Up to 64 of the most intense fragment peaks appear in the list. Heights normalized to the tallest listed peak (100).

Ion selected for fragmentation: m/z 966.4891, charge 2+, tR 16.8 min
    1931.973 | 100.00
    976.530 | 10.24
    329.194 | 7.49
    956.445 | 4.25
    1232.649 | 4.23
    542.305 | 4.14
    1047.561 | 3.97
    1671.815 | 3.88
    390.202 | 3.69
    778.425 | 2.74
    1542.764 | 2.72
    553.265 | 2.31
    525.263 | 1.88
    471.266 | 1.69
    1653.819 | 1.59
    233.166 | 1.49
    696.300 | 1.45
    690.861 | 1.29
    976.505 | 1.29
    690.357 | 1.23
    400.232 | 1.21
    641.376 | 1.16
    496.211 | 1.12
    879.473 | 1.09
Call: FIEYFGQAPTHVAAAPGR, probability 0.99
Elemental formula: C90H130N24O24 | Mass error: -2.8 ppm | Explained intensity: 97% | Cleavages seen: 13 of 17 | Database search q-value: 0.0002 | Species: Akkermansia muciniphila | Precursor neutral mass: 1930.964 Da | Termini: one end was not made by the enzyme | Order taken from the database: F1-I2, G6-Q7, P16-R18
What each peak is:
m/z 1931.973: precursor
m/z 976.530: y10
m/z 329.194: y3
m/z 956.445: b8
m/z 1232.649: y13
m/z 542.305: y6
m/z 1047.561: y11
m/z 1671.815: y16
m/z 390.202: b3
m/z 778.425: y8
m/z 1542.764: y15
m/z 553.265: b4
m/z 471.266: y5
m/z 1653.819: y16-H2O
m/z 233.166: a2
m/z 690.861: y14²⁺ 13C
m/z 690.357: y14²⁺
m/z 400.232: y4
m/z 641.376: y7
m/z 879.473: y9

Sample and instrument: Species: Akkermansia muciniphila ATCC BAA-835. Conditions of this sample: strain: ATCC BAA-835; treatment: monoculture; medium: BHI base medium; material: cell pellet; time: 24 h. Digested with trypsin. MS instrument: timsTOF Pro.